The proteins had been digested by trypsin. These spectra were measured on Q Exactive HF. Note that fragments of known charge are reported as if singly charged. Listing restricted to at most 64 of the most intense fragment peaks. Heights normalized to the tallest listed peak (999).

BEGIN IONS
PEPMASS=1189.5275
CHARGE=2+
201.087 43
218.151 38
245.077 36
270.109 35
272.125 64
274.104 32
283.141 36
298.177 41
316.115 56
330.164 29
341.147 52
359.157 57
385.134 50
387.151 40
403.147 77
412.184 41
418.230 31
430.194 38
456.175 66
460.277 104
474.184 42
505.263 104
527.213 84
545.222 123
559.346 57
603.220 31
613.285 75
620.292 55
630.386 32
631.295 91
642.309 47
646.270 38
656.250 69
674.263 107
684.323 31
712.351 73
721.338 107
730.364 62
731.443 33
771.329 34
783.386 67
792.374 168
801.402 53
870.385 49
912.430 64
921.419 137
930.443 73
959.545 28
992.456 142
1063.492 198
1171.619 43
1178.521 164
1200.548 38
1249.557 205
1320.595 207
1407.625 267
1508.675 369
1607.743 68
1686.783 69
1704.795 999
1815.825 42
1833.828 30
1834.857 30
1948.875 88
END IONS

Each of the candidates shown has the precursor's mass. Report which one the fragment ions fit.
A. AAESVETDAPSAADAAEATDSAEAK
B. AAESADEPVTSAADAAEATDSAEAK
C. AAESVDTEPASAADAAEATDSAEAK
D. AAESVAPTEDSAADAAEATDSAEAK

B
Series b and y, matched ions: 16 for A, 25 for B, 16 for C and 16 for D.

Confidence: 99%
Peaks accounted for:
  201.09 internal AE
  218.15 y2+
  245.08 internal DE
  272.13 b3+
  274.10 internal SAD
  298.18 internal PVT
  316.12 internal ADE
  330.16 y3-NH3+
  341.15 b4-H2O+
  359.16 b4+
  387.15 internal DAAE
  403.15 internal ESAD
  412.18 b5-H2O+
  418.23 y4+
  430.19 b5+
  505.26 y5+
  527.21 b6-H2O+
  545.22 b6+
  620.29 y6+
  646.27 a7+
  656.25 b7-H2O+
  674.26 b7+
  721.34 y7+
  792.37 y8+
  870.39 b9+
  921.42 y9+
  992.46 y10+
  1063.49 y11+
  1178.52 y12+
  1200.55 b13+
  1249.56 y13+
  1320.60 y14+
  1407.63 y15+
  1508.68 y16+
  1607.74 y17+
  1686.78 y18-H2O+
  1704.80 y18+
  1815.83 y19-H2O+
  1833.83 y19+
  1948.88 y20+